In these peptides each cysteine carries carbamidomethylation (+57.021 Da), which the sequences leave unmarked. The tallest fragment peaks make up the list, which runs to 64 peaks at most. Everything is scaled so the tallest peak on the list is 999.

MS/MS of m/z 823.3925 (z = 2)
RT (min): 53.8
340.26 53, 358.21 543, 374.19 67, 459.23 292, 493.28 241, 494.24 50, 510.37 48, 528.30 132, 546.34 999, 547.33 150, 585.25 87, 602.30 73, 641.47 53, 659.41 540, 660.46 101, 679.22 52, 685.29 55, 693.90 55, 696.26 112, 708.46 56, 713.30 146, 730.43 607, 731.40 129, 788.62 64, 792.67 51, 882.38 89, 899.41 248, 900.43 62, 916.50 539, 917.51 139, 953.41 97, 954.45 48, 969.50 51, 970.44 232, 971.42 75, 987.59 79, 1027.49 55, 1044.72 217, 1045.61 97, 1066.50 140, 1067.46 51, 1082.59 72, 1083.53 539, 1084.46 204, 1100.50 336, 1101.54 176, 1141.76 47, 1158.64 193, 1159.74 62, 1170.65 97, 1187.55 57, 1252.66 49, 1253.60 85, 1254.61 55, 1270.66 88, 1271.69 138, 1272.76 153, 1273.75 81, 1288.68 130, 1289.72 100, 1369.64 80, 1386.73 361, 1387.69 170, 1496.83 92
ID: CVNNNQWAISTPNK (almost certain)
Explained intensity: 85%
Backbone bonds with an ion: 10 of 13
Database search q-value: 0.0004
Protein: Pyruvate dehydrogenase E1 component subunit alpha (pdhA, Q601D7)
Location: 203-216
Organism: Mesomycoplasma hyopneumoniae
Neutral mass: 1644.770 Da
Cleavage: one end was not made by the enzyme
Stretches of unproven order: C1-V2, P12-K14
Ion assignments: 340.26 -> y3-H2O, 358.21 -> y3, 374.19 -> b3, 459.23 -> y4, 528.30 -> y5-H2O, 546.34 -> y5, 547.33 -> y5 isotope, 585.25 -> b5-NH3, 602.30 -> b5, 641.47 -> y6-H2O, 659.41 -> y6, 660.46 -> y6 isotope, 693.90 -> y12++, 713.30 -> b6-NH3, 730.43 -> y7, 731.40 -> y7 isotope, 899.41 -> b7-NH3, 900.43 -> b7-NH3 isotope, 916.50 -> y8, 917.51 -> y8 isotope, 969.50 -> b8-H2O, 970.44 -> b8-NH3, 971.42 -> b8-NH3 isotope, 987.59 -> b8, 1027.49 -> y9-NH3, 1044.72 -> y9, 1045.61 -> y9 isotope, 1082.59 -> b9-H2O, 1083.53 -> b9-NH3, 1084.46 -> b9-NH3 isotope, 1100.50 -> b9, 1101.54 -> b9 isotope, 1141.76 -> y10-NH3, 1158.64 -> y10, 1159.74 -> y10 isotope, 1187.55 -> b10, 1270.66 -> b11-H2O, 1271.69 -> b11-NH3, 1272.76 -> y11, 1273.75 -> y11 isotope, 1288.68 -> b11, 1289.72 -> b11 isotope, 1369.64 -> y12-NH3, 1386.73 -> y12, 1387.69 -> y12 isotope

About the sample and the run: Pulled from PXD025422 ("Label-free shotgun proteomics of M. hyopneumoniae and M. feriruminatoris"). The study's record names Mesomycoplasma hyopneumoniae 232 and Mycoplasma feriruminatoris. Conditions of this sample: strain: 232; material: cells; medium: Hayflick medium without glucose with 0.5% sodium pyruvate; time: 48 h growth. Proteins were digested with trypsin. Peptides were fragmented with CID and the spectra were recorded on LTQ Orbitrap Velos. MS2 resolution: low (0.5 m/z tolerance).